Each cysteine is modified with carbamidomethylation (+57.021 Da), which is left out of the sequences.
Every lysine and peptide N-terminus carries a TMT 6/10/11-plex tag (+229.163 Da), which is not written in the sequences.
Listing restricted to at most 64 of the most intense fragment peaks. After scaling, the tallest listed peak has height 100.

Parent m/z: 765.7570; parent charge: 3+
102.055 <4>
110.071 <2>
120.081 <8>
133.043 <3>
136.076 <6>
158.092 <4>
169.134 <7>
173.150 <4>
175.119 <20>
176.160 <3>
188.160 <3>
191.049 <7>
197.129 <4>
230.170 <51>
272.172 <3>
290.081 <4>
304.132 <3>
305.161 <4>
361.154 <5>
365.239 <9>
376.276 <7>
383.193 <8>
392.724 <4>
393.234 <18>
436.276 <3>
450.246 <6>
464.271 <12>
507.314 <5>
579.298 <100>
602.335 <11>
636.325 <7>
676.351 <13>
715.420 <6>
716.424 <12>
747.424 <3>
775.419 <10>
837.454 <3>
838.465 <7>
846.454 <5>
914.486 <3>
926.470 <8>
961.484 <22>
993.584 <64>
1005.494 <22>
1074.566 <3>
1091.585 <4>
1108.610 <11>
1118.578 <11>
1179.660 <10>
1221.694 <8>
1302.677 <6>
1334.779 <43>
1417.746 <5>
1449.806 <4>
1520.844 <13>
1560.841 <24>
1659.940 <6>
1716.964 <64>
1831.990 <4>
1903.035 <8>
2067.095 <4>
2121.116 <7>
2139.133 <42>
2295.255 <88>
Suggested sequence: YADPVADLLDKWGAFR (firm, 99%)
Theoretical neutral mass: 2294.2465 Da; Intensity explained: 74%; Bonds covered: 14 of 15; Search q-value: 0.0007; From protein: Carboxy-terminal domain RNA polymerase II polypeptide A small phosphatase 1 (CTDSP1, Q9GZU7); Protein positions: 158-173; Protein's organism: Homo sapiens; Measured neutral mass: 2294.249 Da; Order not fixed by the main ion series: A14-F15
Annotation:
* 175.119 = y1+
* 450.246 = y4+
* 636.325 = y5+
* 993.584 = y6+
* 1108.610 = y7+
* 1221.694 = y8+
* 1334.779 = y9+
* 1449.806 = y10+
* 1520.844 = y11+
* 1716.964 = y13+
* 1831.990 = y14+
* 393.234 = b1+
* 464.271 = b2+
* 579.298 = b3+
* 676.351 = b4+
* 775.419 = b5+
* 846.454 = b6+
* 961.484 = b7+
* 1074.566 = b8+
* 1302.677 = b10+
* 1659.940 = b11+
* 1903.035 = b13+
* 158.092 = y1-NH3+
* 305.161 = y2-NH3+
* 1091.585 = y7-NH3+
* 365.239 = a1+
* 436.276 = a2+
* 747.424 = a5+
* 2295.255 = prec+
* 169.134 = internal PV-CO
* 197.129 = internal PV
* 383.193 = internal ADPV
* 120.081 = immonium F
* 136.076 = immonium Y
* 230.170 = tag ion

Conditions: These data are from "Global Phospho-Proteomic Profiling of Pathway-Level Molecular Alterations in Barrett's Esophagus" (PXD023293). Sampled organism(s): Homo sapiens. Conditions of this sample: material: esophageal biopsy; multiplexed: Barrett's esophagus, paired adjacent normal and non-Barrett's control biopsies. Protein digestion was performed with trypsin. Instrument | Q Exactive HF-X. The peak lists were processed by MaxQuant, which moves fragments of known charge to their 1+ m/z.